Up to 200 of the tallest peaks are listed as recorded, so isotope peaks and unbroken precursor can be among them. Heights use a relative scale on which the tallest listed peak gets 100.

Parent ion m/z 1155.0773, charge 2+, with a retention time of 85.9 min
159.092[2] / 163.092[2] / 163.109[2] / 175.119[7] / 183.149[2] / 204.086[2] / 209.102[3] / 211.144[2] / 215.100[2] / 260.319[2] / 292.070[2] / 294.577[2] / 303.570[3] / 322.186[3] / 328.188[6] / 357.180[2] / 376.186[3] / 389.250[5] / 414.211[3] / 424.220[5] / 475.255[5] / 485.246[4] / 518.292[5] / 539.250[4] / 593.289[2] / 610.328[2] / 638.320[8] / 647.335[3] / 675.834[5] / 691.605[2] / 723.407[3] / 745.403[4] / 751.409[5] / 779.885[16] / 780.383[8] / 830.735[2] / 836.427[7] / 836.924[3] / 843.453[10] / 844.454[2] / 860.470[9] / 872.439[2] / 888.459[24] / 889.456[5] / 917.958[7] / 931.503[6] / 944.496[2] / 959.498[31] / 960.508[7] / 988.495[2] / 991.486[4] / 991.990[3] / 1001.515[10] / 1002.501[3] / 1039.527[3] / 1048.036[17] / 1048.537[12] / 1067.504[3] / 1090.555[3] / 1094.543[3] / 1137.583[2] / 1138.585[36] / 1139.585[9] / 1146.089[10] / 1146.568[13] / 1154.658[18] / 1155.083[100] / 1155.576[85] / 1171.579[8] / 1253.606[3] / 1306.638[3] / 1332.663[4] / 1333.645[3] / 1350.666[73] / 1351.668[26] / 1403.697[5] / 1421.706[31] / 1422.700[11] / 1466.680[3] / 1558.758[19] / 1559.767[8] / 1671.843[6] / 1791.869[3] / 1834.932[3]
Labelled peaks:
y1 175.119
internal-HA 209.102
b2 215.100
internal-LHA 322.186
b3 328.188
internal-DLF 376.186
y3 389.250
internal-YLH 414.211
internal-LFY 424.220
b4 475.255
y4 518.292
internal-DLFY 539.250
b5 638.320
y5 647.335
y12 2+ 675.834
a6 723.407
b6 751.409
y14 2+ 779.885
y14 2+ 13C 780.383
y15 2+ 836.427
y15 2+ 13C 836.924
y7 843.453
y7 13C 844.454
a7 860.470
b7 888.459
b7 13C 889.456
y16 2+ 917.958
a8 931.503
y8 944.496
b8 959.498
b8 13C 960.508
y17 2+ 991.486
y17 2+ 13C 991.990
y9 1001.515
y18-NH3 2+ 1039.527
y18 2+ 1048.036
y18 2+ 13C 1048.537
y10 1138.585
y10 13C 1139.585
precursor-H2O 2+ 1146.089
precursor-NH3 2+ 1146.568
precursor 2+ 1155.083
precursor 2+ 13C 1155.576
b10 1171.579
y11 1253.606
y12-H2O 1332.663
y12-NH3 1333.645
y12 1350.666
y12 13C 1351.668
y13-H2O 1403.697
y13 1421.706
y13 13C 1422.700
y14 1558.758
y14 13C 1559.767
y15 1671.843
b16 1791.869
y16 1834.932
Call: VDLFYLHAPDHGTPVEETLR, 99%
PTMs: none; Molecular formula: C105H157N27O32; Theoretical neutral mass: 2308.1488 Da; Precursor mass error: -3.8 ppm; Share of listed intensity explained: 90%; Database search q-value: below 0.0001; Protein's organism: Bos taurus

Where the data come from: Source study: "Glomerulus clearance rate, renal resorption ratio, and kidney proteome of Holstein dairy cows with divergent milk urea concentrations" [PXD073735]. The sample was sourced from Bos taurus. The sample: strain: German Holstein; material: kidney cortex and medulla; medium: total mixed ration, 15% crude protein. Protease used: trypsin. Analysis was carried out on Q Exactive HF.